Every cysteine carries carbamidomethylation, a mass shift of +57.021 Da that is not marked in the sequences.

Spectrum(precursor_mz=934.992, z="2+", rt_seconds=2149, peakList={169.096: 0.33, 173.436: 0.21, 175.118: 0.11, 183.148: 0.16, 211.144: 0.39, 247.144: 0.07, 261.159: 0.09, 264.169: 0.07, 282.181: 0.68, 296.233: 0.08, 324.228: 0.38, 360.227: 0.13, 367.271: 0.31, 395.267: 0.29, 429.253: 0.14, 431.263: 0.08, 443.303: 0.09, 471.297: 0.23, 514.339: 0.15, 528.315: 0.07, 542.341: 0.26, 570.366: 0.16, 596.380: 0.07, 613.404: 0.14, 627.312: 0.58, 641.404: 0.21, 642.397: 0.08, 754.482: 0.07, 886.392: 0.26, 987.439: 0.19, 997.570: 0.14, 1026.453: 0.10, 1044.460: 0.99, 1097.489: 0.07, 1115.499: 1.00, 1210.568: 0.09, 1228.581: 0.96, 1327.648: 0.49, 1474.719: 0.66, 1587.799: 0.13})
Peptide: APLIFVLAGTGSDYSTTR
P(correct): 0.99
Other candidates: none found
PTMs: none
Theoretical neutral mass: 1867.9680 Da
Backbone bonds with an ion: 11 of 17
Protein: Serine/threonine protein kinase (HMPREF0397_2114, D5RFX9)
Measured neutral mass: 1867.969 Da
Order taken from the database: A1-P2, G11-D13, Y14-T17
Annotation: b2 at 169.10; y1 at 175.12; internal-PL-CO at 183.15; internal-PL at 211.14; internal-FV at 247.14; internal-IF at 261.16; b3-H2O at 264.17; b3 at 282.18; internal-PLI at 324.23; internal-IFV at 360.23; a4 at 367.27; b4 at 395.27; internal-FVLA at 431.26; internal-PLIF at 471.30; a5 at 514.34; b5 at 542.34; internal-PLIFV at 570.37; a6 at 613.40; y5 at 627.31; b6 at 641.40; b7 at 754.48; y8 at 886.39; y9 at 987.44; y10-H2O at 1026.45; y10 at 1044.46; y11-H2O at 1097.49; y11 at 1115.50; y12-H2O at 1210.57; y12 at 1228.58; y13 at 1327.65; y14 at 1474.72; y15 at 1587.80

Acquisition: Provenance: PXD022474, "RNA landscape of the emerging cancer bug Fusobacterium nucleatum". Species: Fusobacterium nucleatum subsp. nucleatum ATCC 23726. Conditions of this sample: strain: ATCC 23726. Protease for the digest: trypsin. Instrument and fragmentation method: Orbitrap Fusion, HCD.